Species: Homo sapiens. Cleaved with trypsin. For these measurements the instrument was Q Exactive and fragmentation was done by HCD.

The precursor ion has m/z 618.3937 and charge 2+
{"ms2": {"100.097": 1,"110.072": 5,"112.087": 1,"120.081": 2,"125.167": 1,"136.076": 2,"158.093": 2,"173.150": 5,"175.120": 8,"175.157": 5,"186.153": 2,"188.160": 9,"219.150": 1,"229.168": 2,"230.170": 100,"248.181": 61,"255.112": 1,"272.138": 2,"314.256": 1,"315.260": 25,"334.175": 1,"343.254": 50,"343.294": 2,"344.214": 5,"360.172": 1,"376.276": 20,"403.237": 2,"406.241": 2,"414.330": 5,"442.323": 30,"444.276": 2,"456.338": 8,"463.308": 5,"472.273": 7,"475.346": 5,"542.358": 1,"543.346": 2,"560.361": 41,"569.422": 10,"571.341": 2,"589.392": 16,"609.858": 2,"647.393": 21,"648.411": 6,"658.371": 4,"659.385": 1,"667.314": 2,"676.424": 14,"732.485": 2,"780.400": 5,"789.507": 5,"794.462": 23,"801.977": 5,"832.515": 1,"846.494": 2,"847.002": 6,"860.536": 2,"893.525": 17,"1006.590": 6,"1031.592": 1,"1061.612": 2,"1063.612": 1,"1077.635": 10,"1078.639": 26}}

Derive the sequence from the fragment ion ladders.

The precursor, m/z 618.3937 with charge state 2+, has neutral mass 1234.773 Da.

The y ladder begins at 19.018 (water plus a proton) and is read from the C-terminus:
y1 376.276: +357.258 = K(+229.16)
y2 463.308: +87.032 = S
y3 560.361: +97.053 = P
y4 647.393: +87.032 = S
y5 794.462: +147.069 = F
y6 893.525: +99.063 = V
MH+ minus the last y ion: 342.26 = L/I with the terminal +229.16

Beginning at a proton (1.007), read the b ions from the N-terminus:
b1 343.254: +342.247 = L/I with the terminal +229.16
b2 442.323: +99.069 = V
b3 589.392: +147.069 = F
b4 676.424: +87.032 = S
From the end of the b ladder to the whole peptide (MH+, less water): 541.35 = an open gap

The spectrum matches [TMT6plex]-LVFSPSK[TMT6plex], whose calculated mass is 1234.769 Da. The steps do not tell L from I, so the letters chosen there are not shown by the ladders.

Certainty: confident
Annotation:
mz,ion
376.276,y(1)
463.308,y(2)
560.361,y(3)
647.393,y(4)
794.462,y(5)
893.525,y(6)
343.254,b(1)
442.323,b(2)
589.392,b(3)
676.424,b(4)
315.260,a(1)
414.330,a(2)
334.175,int VFS
120.081,immonium F
230.170,cleaved tag